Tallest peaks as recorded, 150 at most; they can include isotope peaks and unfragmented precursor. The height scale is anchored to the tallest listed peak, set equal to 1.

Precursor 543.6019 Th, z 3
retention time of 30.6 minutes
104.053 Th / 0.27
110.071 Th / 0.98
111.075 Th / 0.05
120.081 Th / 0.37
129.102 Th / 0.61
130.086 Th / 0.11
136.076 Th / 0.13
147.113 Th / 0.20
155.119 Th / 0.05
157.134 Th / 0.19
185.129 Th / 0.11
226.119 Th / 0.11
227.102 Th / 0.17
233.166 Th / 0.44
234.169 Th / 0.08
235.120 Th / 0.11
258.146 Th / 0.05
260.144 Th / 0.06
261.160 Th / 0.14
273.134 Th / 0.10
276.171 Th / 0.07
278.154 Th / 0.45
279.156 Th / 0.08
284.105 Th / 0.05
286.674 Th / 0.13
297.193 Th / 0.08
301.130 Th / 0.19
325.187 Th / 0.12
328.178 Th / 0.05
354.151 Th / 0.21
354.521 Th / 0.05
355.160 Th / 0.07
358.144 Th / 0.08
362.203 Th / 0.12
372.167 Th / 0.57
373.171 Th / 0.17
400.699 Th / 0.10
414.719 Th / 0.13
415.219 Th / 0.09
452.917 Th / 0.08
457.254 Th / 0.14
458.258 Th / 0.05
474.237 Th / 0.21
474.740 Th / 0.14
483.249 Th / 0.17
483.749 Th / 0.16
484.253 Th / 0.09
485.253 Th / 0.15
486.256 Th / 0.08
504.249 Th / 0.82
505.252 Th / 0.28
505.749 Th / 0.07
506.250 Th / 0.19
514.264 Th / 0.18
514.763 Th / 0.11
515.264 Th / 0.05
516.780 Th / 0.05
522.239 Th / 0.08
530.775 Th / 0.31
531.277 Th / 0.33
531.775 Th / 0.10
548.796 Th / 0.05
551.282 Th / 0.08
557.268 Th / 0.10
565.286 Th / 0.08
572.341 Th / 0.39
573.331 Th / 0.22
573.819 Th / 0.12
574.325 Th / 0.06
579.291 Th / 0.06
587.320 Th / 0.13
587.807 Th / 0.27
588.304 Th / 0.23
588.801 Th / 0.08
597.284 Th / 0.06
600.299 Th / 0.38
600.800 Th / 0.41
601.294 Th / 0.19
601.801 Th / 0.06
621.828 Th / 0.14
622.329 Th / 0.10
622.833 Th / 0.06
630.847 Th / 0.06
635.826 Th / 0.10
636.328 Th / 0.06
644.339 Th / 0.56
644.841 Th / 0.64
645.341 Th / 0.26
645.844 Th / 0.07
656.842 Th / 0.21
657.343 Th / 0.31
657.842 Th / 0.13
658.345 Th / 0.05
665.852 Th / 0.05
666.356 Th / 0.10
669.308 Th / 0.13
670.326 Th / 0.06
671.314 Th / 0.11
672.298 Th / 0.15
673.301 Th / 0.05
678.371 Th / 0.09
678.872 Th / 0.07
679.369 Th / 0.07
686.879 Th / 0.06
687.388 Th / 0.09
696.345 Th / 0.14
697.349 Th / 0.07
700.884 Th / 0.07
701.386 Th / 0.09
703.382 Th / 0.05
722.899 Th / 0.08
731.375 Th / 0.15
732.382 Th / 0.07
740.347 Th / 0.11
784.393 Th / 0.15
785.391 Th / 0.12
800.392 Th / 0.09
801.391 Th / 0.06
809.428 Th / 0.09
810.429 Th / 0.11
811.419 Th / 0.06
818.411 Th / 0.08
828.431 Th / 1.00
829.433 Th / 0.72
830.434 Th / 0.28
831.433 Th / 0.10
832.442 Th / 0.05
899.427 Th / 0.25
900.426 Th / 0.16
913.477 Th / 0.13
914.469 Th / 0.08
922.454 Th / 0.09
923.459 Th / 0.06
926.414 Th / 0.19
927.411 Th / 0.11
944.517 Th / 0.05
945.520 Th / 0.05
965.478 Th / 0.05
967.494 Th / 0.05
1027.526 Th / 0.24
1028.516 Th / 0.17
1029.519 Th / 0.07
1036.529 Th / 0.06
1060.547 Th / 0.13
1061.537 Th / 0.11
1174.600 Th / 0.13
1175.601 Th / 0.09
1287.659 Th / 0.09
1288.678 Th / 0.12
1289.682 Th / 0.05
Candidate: KMDFFAADMPISQK [0.90]
Calculated mass: 1627.7738 Da
Mass error: +6.2 ppm
Backbone bonds with an ion: 9 of 13
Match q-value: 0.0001
Protein: DNA primase DnaG (dnaG, Q6LXR3)
What each peak is: M immonium 104.053, F immonium 120.081, y1-H2O+ 129.102, y1-NH3+ 130.086, y1+ 147.113, y2-NH3+ 258.146, b2+ 260.144, y5++ 286.674, b3-NH3+ 358.144, y3+ 362.203, y7-H2O++ 400.699, b4+ 522.239, y5+ 572.341, b5+ 669.308, y6+ 703.382, b6+ 740.347, y7-H2O+ 800.392, y7-H2O+ M+1 801.391, y7+ 818.411, b8+ 926.414, b8+ M+1 927.411
Probably co-isolated: IFKDLGRDDLNIIAYHPGAVPEMK (5+), giving b2+ 261.160, y2+ 278.154, y4+ 504.249, y7+ 731.375, y8+ 828.431, b8+ 945.520, b9+ 1060.547

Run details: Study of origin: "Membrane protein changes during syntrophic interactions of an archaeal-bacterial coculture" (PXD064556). Organisms in this study: Nitratidesulfovibrio vulgaris str. Hildenborough and Methanococcus maripaludis S2. Sample details: treatment: monoculture; material: whole cells; medium: CCMA medium, anaerobic, 37 °C; time: stationary phase. Enzyme used for proteolysis: trypsin. Recorded with HCD fragmentation (instrument: Orbitrap Exploris 480).